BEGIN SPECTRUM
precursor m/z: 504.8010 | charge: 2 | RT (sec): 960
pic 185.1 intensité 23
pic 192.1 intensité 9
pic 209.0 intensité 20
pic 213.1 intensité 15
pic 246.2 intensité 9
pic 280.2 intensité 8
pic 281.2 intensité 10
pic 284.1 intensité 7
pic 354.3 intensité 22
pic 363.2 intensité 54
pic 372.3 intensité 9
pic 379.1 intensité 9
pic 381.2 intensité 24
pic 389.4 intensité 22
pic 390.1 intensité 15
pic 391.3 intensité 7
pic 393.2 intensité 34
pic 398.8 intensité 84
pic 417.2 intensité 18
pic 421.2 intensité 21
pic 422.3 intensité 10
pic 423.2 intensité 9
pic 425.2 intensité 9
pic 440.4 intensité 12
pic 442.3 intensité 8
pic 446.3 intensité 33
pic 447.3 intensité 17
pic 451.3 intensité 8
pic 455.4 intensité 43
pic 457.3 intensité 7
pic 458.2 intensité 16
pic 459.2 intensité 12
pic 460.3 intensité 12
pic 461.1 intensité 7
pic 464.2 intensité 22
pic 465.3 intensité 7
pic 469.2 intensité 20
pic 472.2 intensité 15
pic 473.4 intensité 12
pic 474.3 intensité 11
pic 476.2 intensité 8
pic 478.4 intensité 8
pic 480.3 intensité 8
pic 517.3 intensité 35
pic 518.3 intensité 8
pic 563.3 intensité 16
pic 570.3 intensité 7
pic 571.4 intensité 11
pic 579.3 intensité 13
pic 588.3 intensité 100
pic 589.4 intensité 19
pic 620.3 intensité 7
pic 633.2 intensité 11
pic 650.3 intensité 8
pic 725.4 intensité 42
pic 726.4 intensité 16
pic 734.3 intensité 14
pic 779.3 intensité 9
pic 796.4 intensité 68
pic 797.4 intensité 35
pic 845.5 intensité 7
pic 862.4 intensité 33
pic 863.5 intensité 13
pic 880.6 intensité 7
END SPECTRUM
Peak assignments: 588.3: y6; 398.8: y8 2+; 796.4: y8; 363.2: y7 2+; 455.4: y9 2+; 725.4: y7; 797.4: y8 isotope; 517.3: y5; 393.2: a4; 862.4: b9; 446.3: y4; 185.1: a2; 421.2: b4; 589.4: y6 isotope; 563.3: b6; 726.4: y7 isotope; 213.1: b2; 734.3: b8; 863.5: b9 isotope; 518.3: y5 isotope; 284.1: b3; 845.5: b9-NH3; 620.3: b7; 570.3: y6-H2O
Candidate: VIAHAAGNKK
Reliability: almost certain
Modifications: none
Calculated mass: 1007.5876 Da
Explained intensity: 61%

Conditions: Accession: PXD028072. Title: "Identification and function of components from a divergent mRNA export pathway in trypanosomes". The origin of the sample is Trypanosoma cruzi Dm28c. Experimental condition: strain: Dm28c; treatment: pull-down bait TcSub2. Proteolytic enzyme: trypsin. Data acquired on LTQ Orbitrap XL ETD. Fragment m/z values are accurate only to about 0.5.